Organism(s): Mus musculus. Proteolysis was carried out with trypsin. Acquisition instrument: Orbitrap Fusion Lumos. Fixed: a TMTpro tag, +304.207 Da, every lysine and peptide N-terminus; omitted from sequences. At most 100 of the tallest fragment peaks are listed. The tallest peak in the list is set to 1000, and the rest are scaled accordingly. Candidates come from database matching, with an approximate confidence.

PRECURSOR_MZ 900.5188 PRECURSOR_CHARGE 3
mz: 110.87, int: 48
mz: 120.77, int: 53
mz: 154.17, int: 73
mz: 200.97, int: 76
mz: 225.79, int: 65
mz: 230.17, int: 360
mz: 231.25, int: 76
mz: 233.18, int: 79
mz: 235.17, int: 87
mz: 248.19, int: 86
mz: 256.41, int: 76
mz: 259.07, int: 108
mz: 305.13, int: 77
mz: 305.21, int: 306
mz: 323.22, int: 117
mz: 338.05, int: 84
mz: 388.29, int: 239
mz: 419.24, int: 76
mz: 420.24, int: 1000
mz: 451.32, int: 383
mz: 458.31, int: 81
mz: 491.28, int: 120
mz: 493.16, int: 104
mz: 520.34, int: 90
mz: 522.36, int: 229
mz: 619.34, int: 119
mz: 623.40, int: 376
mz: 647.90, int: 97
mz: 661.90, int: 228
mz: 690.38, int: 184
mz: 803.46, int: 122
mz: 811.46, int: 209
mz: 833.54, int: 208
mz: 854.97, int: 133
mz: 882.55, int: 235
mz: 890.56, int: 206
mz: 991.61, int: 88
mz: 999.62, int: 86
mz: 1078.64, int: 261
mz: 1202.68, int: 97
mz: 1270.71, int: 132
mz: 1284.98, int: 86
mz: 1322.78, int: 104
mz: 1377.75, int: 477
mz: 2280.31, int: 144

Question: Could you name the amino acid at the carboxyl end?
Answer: K = lysine.

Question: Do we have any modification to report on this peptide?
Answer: Yes, it has deamidation on N1.

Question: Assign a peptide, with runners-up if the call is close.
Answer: N[Deamidated]AAGAISKPSDSTGPITAK
Estimated probability: 0.99

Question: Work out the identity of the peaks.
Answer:
305.21 → whole tag
420.24 → b1
451.32 → y1
491.28 → b2
520.34 → int(SK)
522.36 → y2
619.34 → b4
623.40 → y3
661.90 → b8 2+
690.38 → b5
803.46 → b6
811.46 → b11 2+
833.54 → y5
854.97 → b12 2+
890.56 → y6
991.61 → y7
1078.64 → y8
1322.78 → b8
1377.75 → y11
2280.31 → y18

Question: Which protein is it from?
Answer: Titin (Ttn, A2ASS6), residues 25388 to 25406.

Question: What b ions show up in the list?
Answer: b1, b2, b4, b5, b6, b8, b11 and b12.

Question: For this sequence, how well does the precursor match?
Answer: Computed m/z 900.5180, giving +0.8 ppm error.

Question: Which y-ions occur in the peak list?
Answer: y1, y2, y3, y5, y6, y7, y8, y11 and y18.